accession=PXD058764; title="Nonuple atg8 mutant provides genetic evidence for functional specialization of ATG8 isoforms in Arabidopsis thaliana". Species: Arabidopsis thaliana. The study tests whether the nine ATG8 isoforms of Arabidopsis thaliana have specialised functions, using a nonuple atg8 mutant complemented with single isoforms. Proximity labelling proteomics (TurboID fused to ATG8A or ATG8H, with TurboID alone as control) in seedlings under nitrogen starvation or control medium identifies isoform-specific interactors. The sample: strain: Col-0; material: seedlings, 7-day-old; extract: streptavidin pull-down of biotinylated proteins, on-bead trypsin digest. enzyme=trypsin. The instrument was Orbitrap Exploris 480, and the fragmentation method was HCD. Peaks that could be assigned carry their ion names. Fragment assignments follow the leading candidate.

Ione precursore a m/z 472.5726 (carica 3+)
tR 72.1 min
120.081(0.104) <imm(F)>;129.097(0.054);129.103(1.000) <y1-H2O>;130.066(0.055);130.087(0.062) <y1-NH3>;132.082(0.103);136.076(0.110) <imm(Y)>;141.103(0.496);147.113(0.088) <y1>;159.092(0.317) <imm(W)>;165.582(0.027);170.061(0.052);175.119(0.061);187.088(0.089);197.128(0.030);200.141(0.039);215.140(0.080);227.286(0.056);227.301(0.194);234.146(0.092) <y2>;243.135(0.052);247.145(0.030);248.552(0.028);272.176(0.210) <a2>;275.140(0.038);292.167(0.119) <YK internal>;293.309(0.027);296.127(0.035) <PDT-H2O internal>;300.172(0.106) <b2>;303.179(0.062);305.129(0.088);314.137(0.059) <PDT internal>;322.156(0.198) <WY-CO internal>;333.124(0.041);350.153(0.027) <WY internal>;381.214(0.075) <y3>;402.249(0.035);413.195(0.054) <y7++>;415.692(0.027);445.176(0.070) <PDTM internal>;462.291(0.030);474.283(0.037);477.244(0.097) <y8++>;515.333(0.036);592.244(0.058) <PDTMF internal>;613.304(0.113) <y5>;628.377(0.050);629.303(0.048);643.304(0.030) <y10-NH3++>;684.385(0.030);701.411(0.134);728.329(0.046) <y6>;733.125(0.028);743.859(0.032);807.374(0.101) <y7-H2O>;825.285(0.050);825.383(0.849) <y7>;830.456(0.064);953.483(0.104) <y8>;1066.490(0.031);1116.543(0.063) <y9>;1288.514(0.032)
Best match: LWYKPDTMFSK (confidence 98%)
Modified residues: none | Molecular formula: C68H98N14O17S | Theoretical neutral mass: 1414.6955 Da | Matched intensity: 64% | Cleavages seen: 8 of 10 | Stretches of unproven order: L1-W2, T7-M8